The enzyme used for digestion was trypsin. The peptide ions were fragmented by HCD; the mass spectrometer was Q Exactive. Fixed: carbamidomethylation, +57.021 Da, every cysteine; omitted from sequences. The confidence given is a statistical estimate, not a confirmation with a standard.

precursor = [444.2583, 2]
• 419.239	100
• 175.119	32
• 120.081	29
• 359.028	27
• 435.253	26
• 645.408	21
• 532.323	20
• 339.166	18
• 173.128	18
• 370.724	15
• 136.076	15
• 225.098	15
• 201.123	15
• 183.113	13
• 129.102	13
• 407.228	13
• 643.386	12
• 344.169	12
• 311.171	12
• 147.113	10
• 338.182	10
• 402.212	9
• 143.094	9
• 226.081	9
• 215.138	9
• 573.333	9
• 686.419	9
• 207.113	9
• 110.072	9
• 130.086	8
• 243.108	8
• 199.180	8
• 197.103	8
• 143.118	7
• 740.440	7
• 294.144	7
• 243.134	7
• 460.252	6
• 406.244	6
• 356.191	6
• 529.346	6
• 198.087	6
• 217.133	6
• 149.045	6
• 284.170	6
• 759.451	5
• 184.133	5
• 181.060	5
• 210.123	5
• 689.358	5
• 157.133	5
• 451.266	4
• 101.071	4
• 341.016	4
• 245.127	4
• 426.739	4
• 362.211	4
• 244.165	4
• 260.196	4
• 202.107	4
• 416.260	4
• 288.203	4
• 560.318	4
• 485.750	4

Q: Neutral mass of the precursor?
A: The m/z less the proton mass (1.00728), all multiplied by 2, is 886.502 Da.

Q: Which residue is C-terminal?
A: Arginine (R).

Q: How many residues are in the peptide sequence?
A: The peptide is 7 residues long.

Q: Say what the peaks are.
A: 175.119 [y1] | 419.239 [y3] | 532.323 [y4] | 645.408 [y5] | 759.451 [y6] | 243.108 [b2] | 356.191 [b3] | 402.212 [y3-17] | 225.098 [b2-18] | 226.081 [b2-17] | 338.182 [b3-18] | 339.166 [b3-17] | 451.266 [b4-18] | 101.071 [a1] | 435.253 [precursor-18(2+)] | 217.133 [int. PF-28] | 245.127 [int. PF] | 120.081 [immonium F]

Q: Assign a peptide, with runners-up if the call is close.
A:
#1 QNLIPFR [very strong]

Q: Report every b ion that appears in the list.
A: b2 and b3.